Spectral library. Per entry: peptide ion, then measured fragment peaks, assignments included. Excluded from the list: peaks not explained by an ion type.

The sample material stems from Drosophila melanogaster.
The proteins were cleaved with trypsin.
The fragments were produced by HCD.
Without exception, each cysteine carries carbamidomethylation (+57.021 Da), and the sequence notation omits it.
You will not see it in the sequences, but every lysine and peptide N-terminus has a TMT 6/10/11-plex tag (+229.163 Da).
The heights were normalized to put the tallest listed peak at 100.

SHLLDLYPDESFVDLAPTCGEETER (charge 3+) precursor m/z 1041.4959
1078.449 -- 100 = y9+
398.233 -- 90 = b5++
795.458 -- 81 = b5+
1071.606 -- 78 = b7+
908.542 -- 61 = b6+
175.119 -- 48 = y1+
230.171 -- 37 = cleaved tag
120.081 -- 34 = imm. F
1149.487 -- 33 = y10+
342.130 -- 33 = PDE internal
136.076 -- 32 = imm. Y
454.775 -- 27 = b6++
213.087 -- 26 = PD internal
567.346 -- 25 = b3+
1377.597 -- 23 = y12+
454.262 -- 23 = b2+
1043.611 -- 21 = a7+
1262.570 -- 21 = y11+
429.162 -- 19 = PDES internal
680.431 -- 17 = b4+
110.072 -- 13 = imm. H
880.347 -- 12 = y7+
981.396 -- 12 = y8+
1476.667 -- 11 = y13+
720.317 -- 11 = y6+
201.124 -- 10 = LD-CO internal
880.548 -- 9 = a6+
185.092 -- 8 = PD-CO internal
539.728 -- 8 = y9++
405.210 -- 8 = y3+
534.254 -- 7 = y4+
1060.436 -- 7 = y9-H2O+
1061.425 -- 7 = y9-NH3+
199.108 -- 7 = PT internal
229.119 -- 7 = LD internal
158.093 -- 7 = y1-NH3+
536.307 -- 6 = b7++
169.098 -- 6 = AP internal
207.113 -- 6 = SF-CO internal
235.108 -- 6 = SF internal
171.113 -- 6 = PT-CO internal
1283.689 -- 6 = b9+
741.379 -- 6 = b11-H2O++
539.352 -- 5 = a3+
Confidence: very high

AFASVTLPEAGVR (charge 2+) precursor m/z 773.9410
230.171 -- 100 = cleaved tag
175.119 -- 45 = y1+
301.208 -- 36 = b1+
806.463 -- 31 = b6+
402.247 -- 30 = y4+
606.347 -- 27 = b4+
1246.682 -- 23 = y12+
273.213 -- 22 = a1+
448.277 -- 21 = b2+
1099.613 -- 17 = y11+
1028.577 -- 17 = y10+
519.314 -- 17 = b3+
705.415 -- 16 = b5+
628.343 -- 16 = y6+
120.081 -- 15 = imm. F
788.452 -- 15 = b6-H2O+
227.103 -- 15 = PE internal
158.093 -- 13 = y1-NH3+
842.474 -- 13 = y8+
919.547 -- 13 = b7+
611.315 -- 12 = y6-NH3+
298.141 -- 11 = PEA internal
901.539 -- 11 = b7-H2O+
420.281 -- 9 = a2+
199.108 -- 9 = PE-CO internal
355.162 -- 8 = PEAG internal
741.428 -- 8 = y7+
112.087 -- 8 = imm. R-NH3
385.221 -- 7 = y4-NH3+
454.230 -- 6 = PEAGV internal
677.420 -- 5 = a5+
228.135 -- 5 = AGV internal
Confidence: very high

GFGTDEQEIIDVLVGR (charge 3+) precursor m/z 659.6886
707.358 -- 100 = b5+
543.363 -- 51 = y5+
771.474 -- 47 = y7+
836.402 -- 32 = b6+
175.119 -- 25 = y1+
1093.503 -- 24 = b8+
328.187 -- 24 = IDV internal
592.331 -- 24 = b4+
491.283 -- 20 = b3+
331.209 -- 18 = y3+
444.294 -- 18 = y4+
434.261 -- 17 = b2+
964.459 -- 17 = b7+
232.141 -- 17 = y2+
884.559 -- 17 = y8+
230.171 -- 16 = cleaved tag
120.081 -- 16 = imm. F
245.077 -- 14 = DE internal
258.109 -- 14 = EQ internal
574.320 -- 14 = b4-H2O+
240.098 -- 13 = EQ-H2O internal
314.183 -- 12 = y3-NH3+
158.093 -- 11 = y1-NH3+
215.114 -- 11 = y2-NH3+
215.103 -- 10 = DV internal
1014.604 -- 10 = y9+ isotope
213.160 -- 10 = VL internal
229.119 -- 9 = ID internal
808.405 -- 9 = a6+
185.165 -- 9 = VL-CO internal
287.192 -- 9 = b1+
1013.601 -- 8 = y9+
564.336 -- 8 = a4+
441.272 -- 7 = IIDV internal
406.266 -- 7 = a2+
1065.509 -- 7 = a8+
217.082 -- 7 = TD internal
342.203 -- 6 = IID internal
187.108 -- 6 = DV-CO internal
936.466 -- 6 = a7+
112.087 -- 6 = imm. R-NH3
199.072 -- 3 = TD-H2O internal
689.347 -- 3 = b5-H2O+
201.124 -- 3 = ID-CO internal
Confidence: very high

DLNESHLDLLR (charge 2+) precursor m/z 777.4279
110.072 -- 100 = imm. H
175.119 -- 66 = y1+
345.197 -- 65 = b1+
401.287 -- 49 = y3+
230.171 -- 46 = cleaved tag
701.367 -- 42 = b4+
572.325 -- 33 = b3+
788.399 -- 30 = b5+
673.371 -- 21 = a4+
770.388 -- 20 = b5-H2O+
225.098 -- 17 = SH internal
271.177 -- 14 = y2-NH3+
453.209 -- 14 = SHLD internal
458.282 -- 14 = b2+
629.398 -- 14 = y5+
925.458 -- 13 = b6+
244.093 -- 11 = NE internal
158.092 -- 10 = y1-NH3+
366.179 -- 9 = HLD internal
Confidence: very high

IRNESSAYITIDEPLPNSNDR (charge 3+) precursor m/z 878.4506
912.456 -- 100 = y8+
136.076 -- 91 = imm. Y
575.808 -- 90 = b8++
702.318 -- 76 = y6+
494.276 -- 66 = b7++
175.119 -- 63 = y1+
1150.608 -- 51 = b8+
1122.613 -- 43 = a8+
987.545 -- 43 = b7+
673.869 -- 40 = b10-H2O++
1041.498 -- 36 = y9+
1156.526 -- 34 = y10+
959.550 -- 30 = a7+
632.350 -- 29 = b9++
797.432 -- 24 = b12++ isotope
187.145 -- 24 = IT-CO internal
685.291 -- 23 = y6-NH3+
458.757 -- 23 = b6++
183.150 -- 21 = PL-CO internal
682.874 -- 21 = b10++
796.929 -- 19 = b12++
1235.698 -- 19 = a9+
1023.488 -- 17 = y9-H2O+
1371.661 -- 16 = y12+ isotope
1370.657 -- 16 = y12+
212.103 -- 15 = PN internal
230.171 -- 15 = cleaved tag
528.206 -- 13 = PNSND internal
1269.609 -- 13 = y11+
970.518 -- 12 = b7-NH3+
815.402 -- 12 = y7+
215.140 -- 12 = IT internal
330.167 -- 11 = TID internal
1336.744 -- 11 = a10+
491.222 -- 10 = y4+
916.508 -- 10 = b6+
1592.852 -- 10 = b12+
351.663 -- 10 = y6++
588.239 -- 9 = y5-NH3+
211.145 -- 9 = PL internal
605.266 -- 9 = y5+
1263.692 -- 9 = b9+
895.430 -- 9 = y8-NH3+
371.726 -- 8 = b4++
1364.742 -- 8 = b10+
899.480 -- 8 = b6-NH3+
1347.735 -- 7 = b10-H2O+ isotope
245.077 -- 7 = DE internal
1346.730 -- 7 = b10-H2O+
229.119 -- 7 = ID internal
299.136 -- 7 = PNS internal
1133.585 -- 7 = b8-NH3+
342.130 -- 6 = DEP internal
449.752 -- 6 = b6-H2O++
158.093 -- 6 = y1-NH3+
Confidence: very high